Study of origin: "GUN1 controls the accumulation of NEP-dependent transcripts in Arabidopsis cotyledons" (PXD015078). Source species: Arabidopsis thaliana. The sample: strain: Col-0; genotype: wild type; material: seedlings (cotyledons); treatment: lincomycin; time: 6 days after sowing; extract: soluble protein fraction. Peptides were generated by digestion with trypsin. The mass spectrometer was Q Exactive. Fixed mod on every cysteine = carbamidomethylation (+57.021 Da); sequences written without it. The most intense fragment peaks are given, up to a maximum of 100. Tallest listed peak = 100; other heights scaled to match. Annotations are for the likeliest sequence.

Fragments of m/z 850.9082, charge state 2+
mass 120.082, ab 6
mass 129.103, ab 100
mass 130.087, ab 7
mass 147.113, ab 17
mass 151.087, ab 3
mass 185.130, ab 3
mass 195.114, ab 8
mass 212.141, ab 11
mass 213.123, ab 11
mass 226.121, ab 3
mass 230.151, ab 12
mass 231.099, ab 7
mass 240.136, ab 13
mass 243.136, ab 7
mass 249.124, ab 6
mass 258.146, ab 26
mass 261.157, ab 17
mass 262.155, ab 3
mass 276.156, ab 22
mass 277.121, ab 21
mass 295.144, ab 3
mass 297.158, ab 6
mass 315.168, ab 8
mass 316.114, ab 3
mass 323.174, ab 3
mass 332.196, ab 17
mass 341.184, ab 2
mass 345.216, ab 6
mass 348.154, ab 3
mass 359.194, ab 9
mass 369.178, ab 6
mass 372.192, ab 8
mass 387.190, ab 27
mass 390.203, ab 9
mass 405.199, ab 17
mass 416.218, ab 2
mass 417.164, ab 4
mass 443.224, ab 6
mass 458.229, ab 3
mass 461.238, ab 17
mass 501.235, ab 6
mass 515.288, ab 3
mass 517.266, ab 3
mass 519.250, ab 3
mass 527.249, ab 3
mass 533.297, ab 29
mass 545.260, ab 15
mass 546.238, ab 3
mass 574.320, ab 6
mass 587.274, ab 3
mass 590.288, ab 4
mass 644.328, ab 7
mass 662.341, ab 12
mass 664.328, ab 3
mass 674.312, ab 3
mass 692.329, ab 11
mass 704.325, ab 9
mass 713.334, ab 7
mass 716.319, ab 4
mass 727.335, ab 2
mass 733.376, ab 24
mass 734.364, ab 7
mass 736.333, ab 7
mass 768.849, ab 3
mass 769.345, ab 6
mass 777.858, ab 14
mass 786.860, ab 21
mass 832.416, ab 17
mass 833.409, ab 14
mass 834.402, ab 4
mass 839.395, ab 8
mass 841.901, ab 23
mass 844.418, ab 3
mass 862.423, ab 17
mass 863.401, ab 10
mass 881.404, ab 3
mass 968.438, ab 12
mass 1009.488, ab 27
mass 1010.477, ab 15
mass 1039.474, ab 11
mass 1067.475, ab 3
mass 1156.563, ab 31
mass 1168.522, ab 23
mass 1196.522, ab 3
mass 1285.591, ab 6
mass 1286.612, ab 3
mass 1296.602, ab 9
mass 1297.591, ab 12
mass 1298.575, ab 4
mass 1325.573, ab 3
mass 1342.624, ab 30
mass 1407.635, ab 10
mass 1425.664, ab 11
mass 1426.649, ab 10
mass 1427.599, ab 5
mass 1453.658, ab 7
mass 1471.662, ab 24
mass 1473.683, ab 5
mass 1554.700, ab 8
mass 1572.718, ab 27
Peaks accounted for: y1 +K = 147.113, y2 +E = 276.156, y3 +E = 405.199, y4 +K = 533.297, y5 +E = 662.341, y6 +A = 733.376, y7 +E = 862.423, y8 +F = 1009.488, y9 +F = 1156.563, y10 +E = 1285.591, y11 +G = 1342.624, y12 +E = 1471.662, y12^2 = 736.333, y13 +T = 1572.718, y13^2 = 786.860, b2 +KT = 230.151, b3 +E = 359.194, b4 +G = 416.218, b5 +E = 545.260, b6 +F = 692.329, b7 +F = 839.395, b8 +E = 968.438, b9 +A = 1039.474, b10 +E = 1168.522, b11 +K = 1296.602, b12 +E = 1425.664, b12^2 = 713.334, b13 +E = 1554.700, b13^2 = 777.858, y1-18 = 129.103, y1-17 = 130.087, y2-18 = 258.146, y3-18 = 387.190, y4-18 = 515.288, y5-18 = 644.328, y7-18 = 844.418, y12-18 = 1453.658, y12-18^2 = 727.335, b2-18 = 212.141, b2-17 = 213.123, b3-18 = 341.184, b5-18 = 527.249, b6-18 = 674.312, b12-18 = 1407.635, b12-18^2 = 704.325, b13-18^2 = 768.849, b13-17^2 = 769.345, a5 = 517.266, parent-18^2 = 841.901, int(TE) = 231.099, int(EF-28) = 249.124, int(EF) = 277.121, int(FF) = 295.144, int(EGE) = 316.114, int(FEA) = 348.154, int(TEGE) = 417.164, int(EAEK) = 458.229, imm. F = 120.082
Top hit: KTEGEFFEAEKEEK
Match probability: 99%
Modified residues: none; Mass error: +4.6 ppm; Share of listed intensity explained: 73%; Cleavages seen: 13 of 13; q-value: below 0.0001; Residues the ladder does not order: none